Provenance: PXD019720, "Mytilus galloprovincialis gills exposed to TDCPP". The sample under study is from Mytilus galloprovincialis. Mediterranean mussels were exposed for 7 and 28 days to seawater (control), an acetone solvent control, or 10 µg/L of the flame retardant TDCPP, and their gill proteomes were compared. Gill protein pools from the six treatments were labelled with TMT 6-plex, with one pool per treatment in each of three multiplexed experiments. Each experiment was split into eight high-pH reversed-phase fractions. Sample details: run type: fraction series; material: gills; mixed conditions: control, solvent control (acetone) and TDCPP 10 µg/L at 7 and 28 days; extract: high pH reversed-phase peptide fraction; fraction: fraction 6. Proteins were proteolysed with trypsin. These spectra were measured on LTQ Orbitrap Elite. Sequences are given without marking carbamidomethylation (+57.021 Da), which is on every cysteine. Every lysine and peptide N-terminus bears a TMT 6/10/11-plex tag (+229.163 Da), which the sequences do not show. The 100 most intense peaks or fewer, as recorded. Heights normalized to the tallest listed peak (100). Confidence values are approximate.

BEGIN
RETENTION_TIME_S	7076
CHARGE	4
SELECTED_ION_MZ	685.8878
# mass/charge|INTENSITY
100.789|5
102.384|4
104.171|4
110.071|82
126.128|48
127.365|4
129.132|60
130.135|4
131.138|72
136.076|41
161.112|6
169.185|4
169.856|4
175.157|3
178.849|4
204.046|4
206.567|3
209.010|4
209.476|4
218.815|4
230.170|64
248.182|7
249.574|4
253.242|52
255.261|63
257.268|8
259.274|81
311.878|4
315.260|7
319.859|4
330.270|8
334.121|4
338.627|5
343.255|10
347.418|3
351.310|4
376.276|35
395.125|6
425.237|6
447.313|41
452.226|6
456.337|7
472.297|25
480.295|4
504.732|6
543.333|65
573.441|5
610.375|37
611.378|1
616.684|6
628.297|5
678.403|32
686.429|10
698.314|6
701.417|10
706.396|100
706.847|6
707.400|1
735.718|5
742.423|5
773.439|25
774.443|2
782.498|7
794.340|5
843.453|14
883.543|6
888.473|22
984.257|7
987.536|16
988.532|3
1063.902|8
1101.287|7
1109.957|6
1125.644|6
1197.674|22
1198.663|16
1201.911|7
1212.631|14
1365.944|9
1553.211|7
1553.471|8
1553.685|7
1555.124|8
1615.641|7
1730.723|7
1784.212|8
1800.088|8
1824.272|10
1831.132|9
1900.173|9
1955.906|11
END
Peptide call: LEAYHNQTKPLVDYYAK (0.99)
PTMs: only the fixed ones | Molecular formula: C119[13C]12H201N26[15N]3O34 | Calculated monoisotopic mass: 2739.5204 Da | Error: +0.6 ppm | Cleavages seen: 12 of 16 | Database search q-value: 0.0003 | Source protein: Adenylate kinase (MGAL_10B014075, A0A8B6GKD6) | Protein's organism: Mytilus galloprovincialis | Observed mass: 2739.522 Da
Fragment assignments: H immonium 110.071 | tag reporter 126.128 | tag reporter 129.132 | tag reporter 130.135 | tag reporter 131.138 | Y immonium 136.076 | tag ion 230.170 | a1 315.260 | b1 343.255 | y1 376.276 | PLVD internal 425.237 | y2 447.313 | b2 472.297 | b3 543.333 | y3 610.375 | y3 isotope 611.378 | a4 678.403 | NQTK internal 701.417 | b4 706.396 | b4 isotope 707.400 | y4 773.439 | y4 isotope 774.443 | b5 843.453 | y5 888.473 | y6 987.536 | y6 isotope 988.532 | y8 1197.674